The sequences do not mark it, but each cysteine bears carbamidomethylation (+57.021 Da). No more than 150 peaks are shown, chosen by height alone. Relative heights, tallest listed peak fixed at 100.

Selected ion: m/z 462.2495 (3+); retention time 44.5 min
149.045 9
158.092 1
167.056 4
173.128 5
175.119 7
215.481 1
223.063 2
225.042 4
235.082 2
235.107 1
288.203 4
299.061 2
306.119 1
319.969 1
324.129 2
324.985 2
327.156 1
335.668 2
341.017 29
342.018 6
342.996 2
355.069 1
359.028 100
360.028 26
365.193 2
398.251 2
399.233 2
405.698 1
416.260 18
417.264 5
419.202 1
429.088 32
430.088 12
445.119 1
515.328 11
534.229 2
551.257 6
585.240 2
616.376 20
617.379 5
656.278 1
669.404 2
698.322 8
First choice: INHADFATVQLR
Estimated confidence: secure, 99%
Modified residues: none
Chemical formula: C61H97N19O18
Share of listed intensity explained: 28%
Bonds covered: 8 of 11
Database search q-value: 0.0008
Protein: Laminin subunit alpha-2 (Lama2, Q60675)
Taxon: Mus musculus
Residues the ladder does not order: I1-H3, A4-D5
Marked peaks: 158.092 is y1-NH3, 175.119 is y1, 288.203 is y2, 324.129 is internal HAD, 365.193 is b3, 398.251 is y3-H2O, 399.233 is y3-NH3, 416.260 is y3, 417.264 is y3 isotope, 419.202 is b4-NH3, 515.328 is y4, 534.229 is b5-NH3, 551.257 is b5, 616.376 is y5, 617.379 is y5 isotope, 669.404 is y6-H2O, 698.322 is b6

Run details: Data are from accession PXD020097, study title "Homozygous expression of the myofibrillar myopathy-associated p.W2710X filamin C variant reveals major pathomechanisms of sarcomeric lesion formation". The sample was prepared from Mus musculus. The digest was prepared with trypsin. What were the spectra measured on? Q Exactive.